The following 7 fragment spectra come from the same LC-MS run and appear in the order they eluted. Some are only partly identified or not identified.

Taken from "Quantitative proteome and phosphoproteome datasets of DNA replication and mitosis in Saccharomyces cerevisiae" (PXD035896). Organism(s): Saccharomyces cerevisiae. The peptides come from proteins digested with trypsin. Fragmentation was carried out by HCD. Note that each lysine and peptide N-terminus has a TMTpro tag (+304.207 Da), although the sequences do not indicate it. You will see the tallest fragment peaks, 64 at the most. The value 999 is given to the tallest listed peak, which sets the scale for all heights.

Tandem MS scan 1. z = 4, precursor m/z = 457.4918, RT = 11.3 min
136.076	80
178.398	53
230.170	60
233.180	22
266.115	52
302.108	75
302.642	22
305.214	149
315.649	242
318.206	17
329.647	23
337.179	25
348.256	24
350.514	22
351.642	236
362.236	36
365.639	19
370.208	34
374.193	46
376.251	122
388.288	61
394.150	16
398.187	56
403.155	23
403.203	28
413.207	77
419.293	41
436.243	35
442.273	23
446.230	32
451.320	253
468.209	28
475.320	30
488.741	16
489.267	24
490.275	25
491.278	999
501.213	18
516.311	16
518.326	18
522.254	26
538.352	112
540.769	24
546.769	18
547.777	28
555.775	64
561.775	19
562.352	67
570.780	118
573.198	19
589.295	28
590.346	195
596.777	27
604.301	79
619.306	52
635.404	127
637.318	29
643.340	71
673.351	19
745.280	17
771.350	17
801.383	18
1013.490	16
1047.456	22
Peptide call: ADVPPPSADPSK plus a calcium ion in place of two protons (+37.947 Da), site not determined
Match probability: 90%
Could also be: none
Marked peaks: y1 at 451.32; y2 at 538.35; y3 at 635.40; y3++ at 318.21; y7++ at 522.25; y8++ at 570.78; y9++ at 619.31; b1 at 376.25; b2 at 491.28; b3 at 590.35; y4-NH3 at 771.35; y8-H2O++ at 561.78; a1 at 348.26; a3 at 562.35; whole tag at 305.21

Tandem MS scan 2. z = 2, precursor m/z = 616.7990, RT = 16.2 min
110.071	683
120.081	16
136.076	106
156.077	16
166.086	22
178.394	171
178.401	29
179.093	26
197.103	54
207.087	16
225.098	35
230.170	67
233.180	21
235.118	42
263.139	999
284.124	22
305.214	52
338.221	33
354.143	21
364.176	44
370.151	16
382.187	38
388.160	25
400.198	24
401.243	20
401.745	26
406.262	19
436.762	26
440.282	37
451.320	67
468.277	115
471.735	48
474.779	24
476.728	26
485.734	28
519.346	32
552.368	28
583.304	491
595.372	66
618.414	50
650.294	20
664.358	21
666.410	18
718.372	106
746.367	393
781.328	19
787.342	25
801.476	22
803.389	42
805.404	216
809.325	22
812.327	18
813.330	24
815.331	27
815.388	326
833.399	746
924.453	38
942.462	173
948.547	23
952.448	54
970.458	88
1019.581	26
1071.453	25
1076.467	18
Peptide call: YDYSHPF
Match probability: 98%
Could also be: none
Precursor mass error: +0.0 ppm | Cleavage: one end was not made by the enzyme | Residues whose order the peaks leave open: none
Marked peaks: y1 at 166.09; y2 at 263.14; y3 at 400.20; y5 at 650.29; b1 at 468.28; b2 at 583.30; b3 at 746.37; b4 at 833.40; b5 at 970.46; b5++ at 485.73; y3-H2O at 382.19; b4-H2O at 815.39; b5-H2O at 952.45; b5-H2O++ at 476.73; a1 at 440.28; a3 at 718.37; a4 at 805.40; a5 at 942.46; int(SH-CO) at 197.10; int(SH-H2O) at 207.09; int(SH) at 225.10; int(HP) at 235.12; int(YSH-H2O) at 370.15; int(YSH) at 388.16; Imm-H at 110.07; Imm-F at 120.08; Imm-Y at 136.08; whole tag at 305.21

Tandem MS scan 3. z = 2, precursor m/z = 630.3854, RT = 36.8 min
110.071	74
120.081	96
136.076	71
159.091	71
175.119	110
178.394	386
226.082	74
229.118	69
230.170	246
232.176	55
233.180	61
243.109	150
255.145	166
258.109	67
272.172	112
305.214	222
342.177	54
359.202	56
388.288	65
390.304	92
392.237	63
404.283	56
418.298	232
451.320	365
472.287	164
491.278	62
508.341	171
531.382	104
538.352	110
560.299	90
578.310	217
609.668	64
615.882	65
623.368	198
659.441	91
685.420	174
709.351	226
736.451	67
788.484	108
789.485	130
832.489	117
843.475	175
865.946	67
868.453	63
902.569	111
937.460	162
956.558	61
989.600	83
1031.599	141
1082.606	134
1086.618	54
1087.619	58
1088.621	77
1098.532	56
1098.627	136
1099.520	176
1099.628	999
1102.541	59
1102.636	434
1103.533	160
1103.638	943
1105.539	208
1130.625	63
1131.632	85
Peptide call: LLQELSPR
Match probability: 90%
Could also be: none
Precursor mass error: -0.6 ppm | Cleavage: one end was not made by the enzyme | Residues whose order the peaks leave open: none
Marked peaks: y1 at 175.12; y2 at 272.17; y3 at 359.20; y4 at 472.29; b1 at 418.30; b2 at 531.38; b3 at 659.44; b4 at 788.48; y2-NH3 at 255.15; y3-NH3 at 342.18; a1 at 390.30; whole tag at 305.21

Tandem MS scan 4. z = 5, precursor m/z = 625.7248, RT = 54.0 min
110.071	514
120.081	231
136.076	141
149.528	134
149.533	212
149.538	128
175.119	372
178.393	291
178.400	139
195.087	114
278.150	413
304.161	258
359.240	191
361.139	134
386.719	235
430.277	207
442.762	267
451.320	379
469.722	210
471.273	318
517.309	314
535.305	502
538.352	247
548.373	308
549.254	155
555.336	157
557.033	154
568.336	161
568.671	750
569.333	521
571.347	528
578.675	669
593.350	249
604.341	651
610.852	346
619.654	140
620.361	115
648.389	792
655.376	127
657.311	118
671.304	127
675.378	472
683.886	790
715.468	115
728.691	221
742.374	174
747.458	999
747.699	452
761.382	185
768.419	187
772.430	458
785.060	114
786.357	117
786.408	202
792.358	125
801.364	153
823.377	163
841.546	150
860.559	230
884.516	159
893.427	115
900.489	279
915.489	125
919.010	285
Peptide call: TELVHGPVTAGLGSSTFLDGAPASSAAIR, carrying a calcium ion in place of two protons (+37.947 Da) at an undetermined site
Match probability: 90%
Could also be: none
Marked peaks: y1 at 175.12; y3 at 359.24; y4 at 430.28; y5 at 517.31; y6 at 604.34; y7 at 675.38; y8 at 772.43; y8++ at 386.72; y10 at 900.49; y13++ at 657.31; y17++ at 823.38; b2 at 535.31; b3 at 648.39; b4 at 747.46; b5 at 884.52; b5++ at 442.76; b6++ at 471.27; b8++ at 569.33; b10++ at 655.38; b11++ at 683.89; y16-NH3++ at 786.36; b9-H2O++ at 610.85; int(HG) at 195.09; Imm-H at 110.07; Imm-F at 120.08

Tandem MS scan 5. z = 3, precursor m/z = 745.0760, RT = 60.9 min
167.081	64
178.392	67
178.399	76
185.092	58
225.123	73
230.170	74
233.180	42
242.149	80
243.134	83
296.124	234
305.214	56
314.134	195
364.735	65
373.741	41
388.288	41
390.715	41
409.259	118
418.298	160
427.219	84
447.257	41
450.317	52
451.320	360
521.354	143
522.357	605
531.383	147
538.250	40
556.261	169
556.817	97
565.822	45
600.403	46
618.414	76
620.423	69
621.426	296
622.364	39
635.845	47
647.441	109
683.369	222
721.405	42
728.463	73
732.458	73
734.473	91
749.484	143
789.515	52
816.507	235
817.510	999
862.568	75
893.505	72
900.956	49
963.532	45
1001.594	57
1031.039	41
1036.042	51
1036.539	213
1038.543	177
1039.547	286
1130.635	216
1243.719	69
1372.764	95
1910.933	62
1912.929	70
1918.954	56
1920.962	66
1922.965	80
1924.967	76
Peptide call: unknown

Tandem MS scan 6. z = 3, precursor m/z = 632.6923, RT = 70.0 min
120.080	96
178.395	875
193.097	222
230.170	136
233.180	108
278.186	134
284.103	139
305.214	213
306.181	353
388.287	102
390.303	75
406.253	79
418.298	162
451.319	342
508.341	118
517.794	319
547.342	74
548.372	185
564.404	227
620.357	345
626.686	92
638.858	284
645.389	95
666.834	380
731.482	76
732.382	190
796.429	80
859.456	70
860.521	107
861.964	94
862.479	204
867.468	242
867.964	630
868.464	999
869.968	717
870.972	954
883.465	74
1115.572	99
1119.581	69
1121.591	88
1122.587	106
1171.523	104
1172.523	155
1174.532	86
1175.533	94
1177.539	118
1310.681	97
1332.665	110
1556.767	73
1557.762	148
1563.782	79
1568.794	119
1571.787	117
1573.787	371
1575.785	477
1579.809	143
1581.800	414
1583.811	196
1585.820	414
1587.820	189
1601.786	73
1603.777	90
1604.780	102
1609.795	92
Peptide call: LSDLEVSFDLK + a sodium ion in place of a proton (+21.982 Da) (site open)
Match probability: 60%
Could also be: anything else 40%
Marked peaks: y1 at 451.32; y2 at 564.40; y6++ at 517.79; y8++ at 638.86; b1 at 418.30; b3 at 620.36; b5 at 862.48; b9 at 1332.67; a1 at 390.30; p-H2O+++ at 626.69; Imm-F at 120.08; whole tag at 305.21

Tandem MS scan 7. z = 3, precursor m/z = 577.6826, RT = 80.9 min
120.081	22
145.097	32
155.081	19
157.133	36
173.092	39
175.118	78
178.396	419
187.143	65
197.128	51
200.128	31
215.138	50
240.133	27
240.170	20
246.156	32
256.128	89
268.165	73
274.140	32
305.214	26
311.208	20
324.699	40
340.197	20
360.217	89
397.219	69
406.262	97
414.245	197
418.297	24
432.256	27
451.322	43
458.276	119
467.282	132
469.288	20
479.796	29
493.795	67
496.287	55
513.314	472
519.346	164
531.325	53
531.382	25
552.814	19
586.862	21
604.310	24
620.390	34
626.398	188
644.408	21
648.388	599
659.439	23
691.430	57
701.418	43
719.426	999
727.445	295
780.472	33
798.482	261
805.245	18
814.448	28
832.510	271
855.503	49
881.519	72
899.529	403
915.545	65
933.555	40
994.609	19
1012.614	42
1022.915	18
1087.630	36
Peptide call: TLEAITATLVGT[Dehydrated]VR
Match probability: 85%
Could also be: anything else 15%
Precursor mass error: -0.2 ppm | Residues whose order the peaks leave open: G11-V13
Marked peaks: y1 at 175.12; y4 at 414.25; y5 at 513.31; y6 at 626.40; y7 at 727.45; y8 at 798.48; y9 at 899.53; y10 at 1012.61; b1 at 406.26; b2 at 519.35; b3 at 648.39; b4 at 719.43; b5 at 832.51; b6 at 933.56; y3-NH3 at 340.20; y4-NH3 at 397.22; y5-NH3 at 496.29; y8-H2O at 780.47; y9-H2O at 881.52; y10-H2O at 994.61; b4-H2O at 701.42; b6-H2O at 915.55; b8-H2O at 1087.63; a3 at 620.39; a4 at 691.43; int(TA-CO) at 145.10; int(TA-H2O) at 155.08; int(TA) at 173.09; int(IT-CO) at 187.14; int(IT-H2O) at 197.13; int(IT) at 215.14; int(VGT[Dehydrated]) at 240.13; int(TAT-H2O) at 256.13; int(TAT) at 274.14; whole tag at 305.21